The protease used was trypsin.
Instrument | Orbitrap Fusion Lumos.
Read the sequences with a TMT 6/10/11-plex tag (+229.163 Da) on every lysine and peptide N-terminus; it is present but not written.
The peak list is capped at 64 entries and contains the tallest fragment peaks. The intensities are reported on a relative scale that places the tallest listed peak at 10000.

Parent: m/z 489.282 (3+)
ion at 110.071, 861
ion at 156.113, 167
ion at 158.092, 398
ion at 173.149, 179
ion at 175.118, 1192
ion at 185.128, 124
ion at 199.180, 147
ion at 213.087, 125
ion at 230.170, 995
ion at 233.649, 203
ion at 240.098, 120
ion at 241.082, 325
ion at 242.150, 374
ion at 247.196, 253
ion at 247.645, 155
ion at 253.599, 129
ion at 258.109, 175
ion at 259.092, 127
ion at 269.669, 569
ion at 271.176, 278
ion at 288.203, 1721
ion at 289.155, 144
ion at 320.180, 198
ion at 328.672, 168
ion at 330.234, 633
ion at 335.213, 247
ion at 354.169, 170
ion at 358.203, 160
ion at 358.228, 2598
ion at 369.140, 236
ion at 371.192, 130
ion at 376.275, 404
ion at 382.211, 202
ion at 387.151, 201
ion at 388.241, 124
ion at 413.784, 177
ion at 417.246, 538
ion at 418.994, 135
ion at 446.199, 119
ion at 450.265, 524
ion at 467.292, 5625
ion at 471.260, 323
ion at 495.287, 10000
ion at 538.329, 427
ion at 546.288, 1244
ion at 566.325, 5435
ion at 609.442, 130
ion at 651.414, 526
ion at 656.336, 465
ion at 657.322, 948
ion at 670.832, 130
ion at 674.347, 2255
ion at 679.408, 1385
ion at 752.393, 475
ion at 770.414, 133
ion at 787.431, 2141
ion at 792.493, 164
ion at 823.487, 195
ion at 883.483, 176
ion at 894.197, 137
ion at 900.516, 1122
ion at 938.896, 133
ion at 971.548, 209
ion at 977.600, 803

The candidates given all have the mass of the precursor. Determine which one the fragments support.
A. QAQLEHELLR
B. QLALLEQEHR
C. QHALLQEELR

Candidate C. The b and y ion matches total 3 for A, 2 for B and 13 for C.

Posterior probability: 99%
Assigned peaks:
immonium H	110.071
y1-17	158.092
y1	175.118
internal-AL	185.128
cleaved tag	230.170
internal-QE-18	240.098
internal-EE-18	241.082
internal-LQ	242.150
internal-QE	258.109
internal-EE	259.092
y2-17	271.176
y2	288.203
y5-18(2+)	328.672
a1	330.234
b1	358.228
internal-QEE-18	369.140
internal-LQE	371.192
internal-QEE	387.151
b5-17(2+)	388.241
y3	417.246
a2	467.292
b2	495.287
a3	538.329
y4	546.288
b3	566.325
a4	651.414
y5-18	656.336
y5-17	657.322
y5	674.347
b4	679.408
y6	787.431
b5	792.493
y7-17	883.483
y7	900.516
y8	971.548